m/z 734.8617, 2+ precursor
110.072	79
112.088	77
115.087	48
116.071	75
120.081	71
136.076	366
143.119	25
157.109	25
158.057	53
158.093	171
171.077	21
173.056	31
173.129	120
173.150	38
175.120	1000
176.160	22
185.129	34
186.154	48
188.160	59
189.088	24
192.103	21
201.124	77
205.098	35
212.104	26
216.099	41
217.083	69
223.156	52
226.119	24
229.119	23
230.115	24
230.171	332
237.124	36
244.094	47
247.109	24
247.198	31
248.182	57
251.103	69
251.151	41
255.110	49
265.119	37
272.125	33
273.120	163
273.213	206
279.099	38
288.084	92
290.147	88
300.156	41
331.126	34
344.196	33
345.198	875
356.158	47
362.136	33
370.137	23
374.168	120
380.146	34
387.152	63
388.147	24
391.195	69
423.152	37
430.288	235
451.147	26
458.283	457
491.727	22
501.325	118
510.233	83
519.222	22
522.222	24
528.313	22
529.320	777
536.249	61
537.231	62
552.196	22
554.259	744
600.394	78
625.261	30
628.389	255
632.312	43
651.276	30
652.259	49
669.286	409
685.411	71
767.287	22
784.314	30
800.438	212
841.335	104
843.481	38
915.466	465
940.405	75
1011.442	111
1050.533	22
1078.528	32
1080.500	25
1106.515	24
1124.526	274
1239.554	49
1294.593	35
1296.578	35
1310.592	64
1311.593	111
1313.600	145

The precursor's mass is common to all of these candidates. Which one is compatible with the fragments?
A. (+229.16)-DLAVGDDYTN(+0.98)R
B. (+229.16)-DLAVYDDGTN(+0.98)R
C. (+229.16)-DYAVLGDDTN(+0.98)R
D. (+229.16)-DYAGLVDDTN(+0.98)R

Result: A, (+229.16)-DLAVGDDYTN(+0.98)R. b and y ions with a match: 19 for A, 13 for B, 7 for C and 7 for D.

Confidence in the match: 99%
Peak identities:
R-NH3 immonium: 112.088
Y immonium: 136.076
y1-H2O: 157.109
y1-NH3: 158.093
int. GD: 173.056
y1: 175.120
int. LA: 185.129
int. TN(+0.98)-CO: 189.088
int. TN(+0.98): 217.083
intact tag: 230.171
int. YT-CO: 237.124
int. YT-H2O: 247.109
int. DY-CO: 251.103
int. YT: 265.119
int. VGD: 272.125
y2-NH3: 273.120
int. DY: 279.099
int. GDD: 288.084
y2: 290.147
b1: 345.198
int. DYT-H2O: 362.136
y3-NH3: 374.168
int. DYT: 380.146
int. VGDD: 387.152
y3: 391.195
a2: 430.288
int. GDDY: 451.147
b2: 458.283
a3: 501.325
b3: 529.320
y4-H2O: 536.249
y4-NH3: 537.231
y4: 554.259
a4: 600.394
b4: 628.389
y5-H2O: 651.276
y5-NH3: 652.259
y5: 669.286
b5: 685.411
y6-NH3: 767.287
y6: 784.314
b6: 800.438
y7: 841.335
b7: 915.466
y8: 940.405
y9: 1011.442
a8: 1050.533
b8: 1078.528
y10-H2O: 1106.515
y10: 1124.526
b10: 1294.593